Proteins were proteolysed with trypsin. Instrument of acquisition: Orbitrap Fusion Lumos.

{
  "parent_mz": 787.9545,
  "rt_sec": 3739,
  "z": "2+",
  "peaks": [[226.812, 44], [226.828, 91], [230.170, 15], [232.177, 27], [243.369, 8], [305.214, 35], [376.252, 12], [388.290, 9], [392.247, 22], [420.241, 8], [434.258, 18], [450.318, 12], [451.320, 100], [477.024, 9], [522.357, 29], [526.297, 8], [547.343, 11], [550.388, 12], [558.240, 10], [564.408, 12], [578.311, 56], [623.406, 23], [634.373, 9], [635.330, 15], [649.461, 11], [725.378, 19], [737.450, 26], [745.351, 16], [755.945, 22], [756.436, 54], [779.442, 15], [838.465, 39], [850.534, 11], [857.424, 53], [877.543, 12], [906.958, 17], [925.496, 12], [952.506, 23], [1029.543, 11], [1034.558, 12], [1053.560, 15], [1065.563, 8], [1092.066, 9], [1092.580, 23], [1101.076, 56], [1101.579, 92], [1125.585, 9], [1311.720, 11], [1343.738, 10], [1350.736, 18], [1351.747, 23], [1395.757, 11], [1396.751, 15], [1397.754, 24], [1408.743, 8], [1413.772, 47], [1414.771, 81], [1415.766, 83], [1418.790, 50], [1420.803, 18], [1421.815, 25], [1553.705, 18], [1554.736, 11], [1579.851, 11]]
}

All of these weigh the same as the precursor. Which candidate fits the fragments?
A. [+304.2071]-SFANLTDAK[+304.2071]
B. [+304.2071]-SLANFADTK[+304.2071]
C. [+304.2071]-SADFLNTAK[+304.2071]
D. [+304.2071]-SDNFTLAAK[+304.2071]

Choice C, [+304.2071]-SADFLNTAK[+304.2071]. How many b and y ions match? 4 for A, 2 for B, 11 for C and 4 for D.

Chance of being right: 99%
Explained peaks: y1+ 451.32, y2+ 522.36, y3+ 623.41, y4+ 737.45, y5+ 850.53, b1+ 392.25, b3+ 578.31, b4+ 725.38, b5+ 838.47, b6+ 952.51, b7+ 1053.56, p-NH3++ 779.44, cleaved tag 305.21